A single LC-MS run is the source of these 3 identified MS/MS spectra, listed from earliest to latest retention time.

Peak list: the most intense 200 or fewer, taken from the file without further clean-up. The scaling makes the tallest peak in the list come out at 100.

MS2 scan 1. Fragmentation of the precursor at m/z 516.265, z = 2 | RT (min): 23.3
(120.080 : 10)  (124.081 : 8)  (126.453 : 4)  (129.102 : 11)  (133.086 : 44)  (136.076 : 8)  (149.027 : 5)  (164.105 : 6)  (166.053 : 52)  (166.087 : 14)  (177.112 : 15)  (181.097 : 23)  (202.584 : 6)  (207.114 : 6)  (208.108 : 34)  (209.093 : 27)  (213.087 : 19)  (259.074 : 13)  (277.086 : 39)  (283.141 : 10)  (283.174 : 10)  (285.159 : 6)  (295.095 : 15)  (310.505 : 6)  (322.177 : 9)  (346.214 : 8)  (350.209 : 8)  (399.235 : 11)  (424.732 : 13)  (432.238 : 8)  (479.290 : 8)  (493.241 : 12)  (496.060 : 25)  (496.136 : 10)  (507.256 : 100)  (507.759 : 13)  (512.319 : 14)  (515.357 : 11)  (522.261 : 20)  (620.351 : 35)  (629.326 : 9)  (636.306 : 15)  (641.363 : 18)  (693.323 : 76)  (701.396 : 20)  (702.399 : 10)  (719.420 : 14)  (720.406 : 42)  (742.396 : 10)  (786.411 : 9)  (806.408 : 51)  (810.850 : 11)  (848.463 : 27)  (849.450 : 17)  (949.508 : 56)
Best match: QPLGNKVEM[+15.9949]
P(correct): 0.99
Close rivals: none close
Mods: oxidation on M9
Residues the ladder does not order: Q1-P2, K6-V7
Annotated peaks: y1 166.053, b2-H2O 208.108, b2-NH3 209.093, y2-H2O 277.086, y2 295.095, b3-NH3 322.177, internal-GNKV 399.235, b8-H2O^2 424.732, b5-NH3 493.241, precursor-H2O^2 507.256, precursor-H2O^2 M+1 507.759, y4 522.261, b6-H2O 620.351, y6-CH4SO 629.326, y5 636.306, y6 693.323, b7-H2O 719.420, b7-NH3 720.406, y7 806.408, b8-H2O 848.463, b8-NH3 849.450

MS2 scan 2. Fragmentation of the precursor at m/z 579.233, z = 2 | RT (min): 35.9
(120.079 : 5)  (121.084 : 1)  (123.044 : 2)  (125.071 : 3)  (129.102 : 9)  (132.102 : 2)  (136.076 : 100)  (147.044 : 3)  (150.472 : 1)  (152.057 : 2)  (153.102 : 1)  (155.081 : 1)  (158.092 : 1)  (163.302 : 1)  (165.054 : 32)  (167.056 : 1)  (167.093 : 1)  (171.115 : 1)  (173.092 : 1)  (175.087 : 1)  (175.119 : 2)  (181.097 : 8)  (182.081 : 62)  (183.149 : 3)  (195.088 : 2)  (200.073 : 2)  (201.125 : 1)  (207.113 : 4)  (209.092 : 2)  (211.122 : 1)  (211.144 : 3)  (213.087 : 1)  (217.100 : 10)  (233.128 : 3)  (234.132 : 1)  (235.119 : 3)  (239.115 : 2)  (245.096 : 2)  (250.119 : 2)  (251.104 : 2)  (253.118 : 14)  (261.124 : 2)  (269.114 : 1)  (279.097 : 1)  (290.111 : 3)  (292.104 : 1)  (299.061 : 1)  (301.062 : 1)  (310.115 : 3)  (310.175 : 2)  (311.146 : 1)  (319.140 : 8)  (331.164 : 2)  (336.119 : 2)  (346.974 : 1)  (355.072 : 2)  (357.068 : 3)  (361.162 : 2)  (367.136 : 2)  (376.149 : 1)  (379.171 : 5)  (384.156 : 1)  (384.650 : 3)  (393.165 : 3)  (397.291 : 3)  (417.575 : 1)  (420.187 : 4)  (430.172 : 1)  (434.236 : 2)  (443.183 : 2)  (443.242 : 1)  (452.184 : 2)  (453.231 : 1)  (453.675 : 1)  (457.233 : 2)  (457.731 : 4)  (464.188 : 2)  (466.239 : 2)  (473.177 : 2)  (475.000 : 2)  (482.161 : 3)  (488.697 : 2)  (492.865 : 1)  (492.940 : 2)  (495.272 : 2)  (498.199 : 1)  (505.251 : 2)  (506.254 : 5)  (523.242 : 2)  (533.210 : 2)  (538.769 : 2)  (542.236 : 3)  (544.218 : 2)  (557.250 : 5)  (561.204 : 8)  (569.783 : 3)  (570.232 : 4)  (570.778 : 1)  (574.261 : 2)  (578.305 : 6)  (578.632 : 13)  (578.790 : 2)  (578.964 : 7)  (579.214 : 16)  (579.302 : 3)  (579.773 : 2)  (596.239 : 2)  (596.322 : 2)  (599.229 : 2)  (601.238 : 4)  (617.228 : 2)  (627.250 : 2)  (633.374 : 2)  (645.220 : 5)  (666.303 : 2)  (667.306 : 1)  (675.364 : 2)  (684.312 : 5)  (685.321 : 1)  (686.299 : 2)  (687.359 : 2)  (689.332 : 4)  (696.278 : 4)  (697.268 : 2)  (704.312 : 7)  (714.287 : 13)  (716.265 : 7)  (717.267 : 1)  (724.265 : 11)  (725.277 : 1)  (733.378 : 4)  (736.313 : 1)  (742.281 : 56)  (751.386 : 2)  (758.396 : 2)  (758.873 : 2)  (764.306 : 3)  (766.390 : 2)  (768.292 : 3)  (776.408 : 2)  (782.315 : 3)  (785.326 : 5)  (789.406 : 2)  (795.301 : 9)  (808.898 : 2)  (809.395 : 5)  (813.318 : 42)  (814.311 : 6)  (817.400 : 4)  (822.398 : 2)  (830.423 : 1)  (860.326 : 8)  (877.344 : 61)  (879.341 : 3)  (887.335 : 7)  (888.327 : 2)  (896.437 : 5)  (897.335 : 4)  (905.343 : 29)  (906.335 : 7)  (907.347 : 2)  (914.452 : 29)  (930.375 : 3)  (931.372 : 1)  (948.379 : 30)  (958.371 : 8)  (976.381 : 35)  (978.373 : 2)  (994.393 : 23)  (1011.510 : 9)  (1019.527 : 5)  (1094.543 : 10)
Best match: YPDGHGDYAY
P(correct): 0.99
Close rivals: none close
Mods: none
Residues the ladder does not order: G4-H5
Annotated peaks: Y immonium 136.076, internal-GH-CO 167.093, y1 182.081, internal-GH 195.088, internal-PD 213.087, a2 233.128, a2 M+1 234.132, internal-DY-CO 251.104, y2 253.118, b2 261.124, internal-DY 279.097, internal-DGH 310.115, internal-GDY 336.119, internal-DGHG 367.136, b3 376.149, internal-PDGHG 464.188, internal-HGDY 473.177, b9^2 488.697, a5 542.236, b5 570.232, internal-PDGHGD 579.214, b6 627.250, a7 714.287, b7-H2O 724.265, b7 742.281, y7-H2O 764.306, y7 782.315, a8 877.344, b8-H2O 887.335, y8 897.335, b8 905.343, b9-H2O 958.371, b9 976.381, y9 994.393
Another precursor seems to contribute: M[+15.9949]PPLFHTHY, 2+, precursor 579.78. Ions: b2 245.096, y2 319.140, y3 420.187, y4 557.250, y5 704.312, y6 817.400, y7 914.452, y8 1011.510

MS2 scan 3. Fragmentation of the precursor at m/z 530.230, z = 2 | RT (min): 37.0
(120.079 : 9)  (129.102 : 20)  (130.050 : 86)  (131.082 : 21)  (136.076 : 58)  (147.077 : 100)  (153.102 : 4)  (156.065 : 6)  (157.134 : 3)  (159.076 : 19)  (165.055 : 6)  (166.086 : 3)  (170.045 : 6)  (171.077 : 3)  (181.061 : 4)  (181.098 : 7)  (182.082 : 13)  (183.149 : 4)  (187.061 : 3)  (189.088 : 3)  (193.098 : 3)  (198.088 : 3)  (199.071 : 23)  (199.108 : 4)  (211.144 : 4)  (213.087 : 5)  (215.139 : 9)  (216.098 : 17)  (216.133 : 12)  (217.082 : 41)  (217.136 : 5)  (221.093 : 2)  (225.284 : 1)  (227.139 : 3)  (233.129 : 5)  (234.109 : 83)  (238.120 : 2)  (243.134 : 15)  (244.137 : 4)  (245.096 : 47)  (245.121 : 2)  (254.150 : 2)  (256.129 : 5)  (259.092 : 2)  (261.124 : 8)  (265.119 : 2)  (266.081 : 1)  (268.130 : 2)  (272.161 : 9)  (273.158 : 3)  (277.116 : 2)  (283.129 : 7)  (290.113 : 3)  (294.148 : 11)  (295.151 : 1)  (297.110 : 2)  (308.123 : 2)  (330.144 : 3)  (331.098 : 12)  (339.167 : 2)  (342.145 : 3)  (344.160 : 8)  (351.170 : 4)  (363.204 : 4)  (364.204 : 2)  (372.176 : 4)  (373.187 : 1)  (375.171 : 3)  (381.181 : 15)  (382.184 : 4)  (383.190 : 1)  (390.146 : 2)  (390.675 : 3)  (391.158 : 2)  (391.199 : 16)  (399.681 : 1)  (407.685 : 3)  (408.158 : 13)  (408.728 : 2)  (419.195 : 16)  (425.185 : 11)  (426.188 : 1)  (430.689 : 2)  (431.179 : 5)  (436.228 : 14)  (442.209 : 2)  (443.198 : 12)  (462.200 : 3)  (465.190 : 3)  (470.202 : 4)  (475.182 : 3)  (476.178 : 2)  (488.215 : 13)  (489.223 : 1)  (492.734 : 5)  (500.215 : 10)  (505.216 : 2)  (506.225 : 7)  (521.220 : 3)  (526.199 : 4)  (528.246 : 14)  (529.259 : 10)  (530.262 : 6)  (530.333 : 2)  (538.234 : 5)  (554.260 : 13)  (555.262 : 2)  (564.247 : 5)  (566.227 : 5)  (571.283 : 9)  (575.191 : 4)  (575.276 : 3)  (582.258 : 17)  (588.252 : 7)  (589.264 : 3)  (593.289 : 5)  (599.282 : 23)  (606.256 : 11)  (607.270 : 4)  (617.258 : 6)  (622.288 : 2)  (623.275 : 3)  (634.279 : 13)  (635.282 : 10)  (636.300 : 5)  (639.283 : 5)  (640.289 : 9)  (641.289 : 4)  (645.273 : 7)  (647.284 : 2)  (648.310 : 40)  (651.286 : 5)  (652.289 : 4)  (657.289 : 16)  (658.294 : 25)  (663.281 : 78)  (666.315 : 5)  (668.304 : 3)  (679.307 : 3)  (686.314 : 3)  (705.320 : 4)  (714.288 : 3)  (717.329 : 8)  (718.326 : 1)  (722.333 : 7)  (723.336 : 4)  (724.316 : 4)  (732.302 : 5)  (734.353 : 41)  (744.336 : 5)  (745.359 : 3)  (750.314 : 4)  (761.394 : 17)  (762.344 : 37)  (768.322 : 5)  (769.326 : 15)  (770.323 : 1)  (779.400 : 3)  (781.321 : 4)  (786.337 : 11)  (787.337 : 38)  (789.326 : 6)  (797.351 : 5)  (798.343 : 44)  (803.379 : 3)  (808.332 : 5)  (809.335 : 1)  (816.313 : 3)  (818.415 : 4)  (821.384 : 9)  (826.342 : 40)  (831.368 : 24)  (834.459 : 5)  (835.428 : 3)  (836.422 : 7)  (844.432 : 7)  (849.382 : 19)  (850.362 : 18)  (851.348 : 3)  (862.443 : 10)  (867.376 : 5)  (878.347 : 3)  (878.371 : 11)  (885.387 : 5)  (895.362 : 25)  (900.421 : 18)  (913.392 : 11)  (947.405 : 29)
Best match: YPM[+15.9949]PTGYSQ
P(correct): 0.99
Close rivals: none close
Mods: oxidation on M3
Residues the ladder does not order: Y1-P2
Annotated peaks: y1-NH3 130.050, Y immonium 136.076, y1 147.077, y2-H2O 216.098, y2-NH3 217.082, a2 233.129, y2 234.109, internal-PTG-H2O 238.120, internal-PTG 256.129, b2 261.124, internal-GYS-H2O 290.113, internal-GYS 308.123, b3-CH4SO 344.160, b3-H2O 390.146, b3 408.158, internal-PTGY 419.195, internal-PM[+15.9949]PT 443.198, internal-PM[+15.9949]PTG 500.215, b4 505.216, internal-PTGYS 506.225, precursor-H2O^2 521.220, b5-H2O 588.252, b6-CH4SO 599.282, b5 606.256, y6-H2O 634.279, a6 635.282, b6-H2O 645.273, b6 663.281, b7-CH4SO 762.344, y7-H2O 781.321, b7-H2O 808.332, b7-H2O M+1 809.335, b7 826.342, b8-CH4SO 849.382, y8-H2O 878.371, b8-H2O 895.362

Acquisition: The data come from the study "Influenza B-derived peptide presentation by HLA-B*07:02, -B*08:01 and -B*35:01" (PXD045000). In terms of species, the sample is from Homo sapiens. Conditions of this sample: strain: C1R.B*35:01; material: B-lymphoblastoid cells; genotype: transfected with HLA-B*35:01; treatment: uninfected; extract: HLA class I peptides immunopurified with W6/32 antibody; fraction: pool 2. The peptides went into the measurement without being digested by a protease. The measurements were made on Q Exactive.